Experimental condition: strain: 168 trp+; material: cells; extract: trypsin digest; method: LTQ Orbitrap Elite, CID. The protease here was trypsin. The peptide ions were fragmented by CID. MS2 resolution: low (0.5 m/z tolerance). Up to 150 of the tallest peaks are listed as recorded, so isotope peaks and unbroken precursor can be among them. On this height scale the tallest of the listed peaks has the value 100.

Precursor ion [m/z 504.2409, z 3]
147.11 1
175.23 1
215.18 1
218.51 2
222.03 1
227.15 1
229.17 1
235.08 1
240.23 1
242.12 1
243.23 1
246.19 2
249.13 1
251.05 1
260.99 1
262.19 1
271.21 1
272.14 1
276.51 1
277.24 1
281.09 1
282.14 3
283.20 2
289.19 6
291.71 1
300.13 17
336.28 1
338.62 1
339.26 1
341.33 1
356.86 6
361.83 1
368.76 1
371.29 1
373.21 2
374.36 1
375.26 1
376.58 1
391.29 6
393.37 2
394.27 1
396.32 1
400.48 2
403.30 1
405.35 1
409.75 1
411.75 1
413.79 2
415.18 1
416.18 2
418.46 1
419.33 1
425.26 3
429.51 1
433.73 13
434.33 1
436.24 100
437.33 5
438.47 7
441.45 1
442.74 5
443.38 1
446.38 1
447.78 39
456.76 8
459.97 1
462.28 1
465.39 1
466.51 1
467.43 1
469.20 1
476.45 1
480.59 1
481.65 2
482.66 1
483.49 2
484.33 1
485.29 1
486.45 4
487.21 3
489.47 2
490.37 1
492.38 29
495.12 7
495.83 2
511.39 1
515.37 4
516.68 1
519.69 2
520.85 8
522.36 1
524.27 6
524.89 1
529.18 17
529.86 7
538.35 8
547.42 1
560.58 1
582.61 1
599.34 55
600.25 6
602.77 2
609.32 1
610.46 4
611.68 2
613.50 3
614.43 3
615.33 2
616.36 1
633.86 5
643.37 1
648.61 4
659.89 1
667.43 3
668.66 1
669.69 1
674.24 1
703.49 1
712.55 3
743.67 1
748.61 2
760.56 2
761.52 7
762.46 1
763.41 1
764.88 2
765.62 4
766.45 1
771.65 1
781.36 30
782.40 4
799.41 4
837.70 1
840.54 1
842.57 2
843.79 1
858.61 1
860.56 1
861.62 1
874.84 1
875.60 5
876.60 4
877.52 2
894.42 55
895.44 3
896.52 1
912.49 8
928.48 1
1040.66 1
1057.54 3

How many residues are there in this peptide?
Number of residues: 12.

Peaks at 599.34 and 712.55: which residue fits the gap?
The residue matching the gap of 113.21 is leucine or isoleucine (L/I), residue mass 113.08.

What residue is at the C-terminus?
Arginine, R.

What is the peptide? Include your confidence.
EDFHVGNLYFNR - confident, 99%

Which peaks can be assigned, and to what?
y2 = 289.19 | y3 = 436.24 | y4 = 599.34 | y4 2+ = 300.13 | y5 = 712.55 | y10 2+ = 633.86 | b4 = 529.18 | b7 = 799.41 | b8 = 912.49 | b8 2+ = 456.76 | b9 2+ = 538.35 | b7-H2O = 781.36 | b8-H2O = 894.42 | b8-H2O 2+ = 447.78 | b9-H2O = 1057.54 | y3 13C = 437.33 | y4 13C = 600.25 | b7-H2O 13C = 782.40

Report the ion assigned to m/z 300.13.
The peak at m/z 300.13 is assigned to y4 2+, which represents the last 4 residues (YFNR), charge 2+.

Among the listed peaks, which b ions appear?
b4, b7, b8 and b9.

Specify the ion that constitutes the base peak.
Assignment for m/z 436.24: y3, i.e. the last 3 residues (FNR), charge 1+.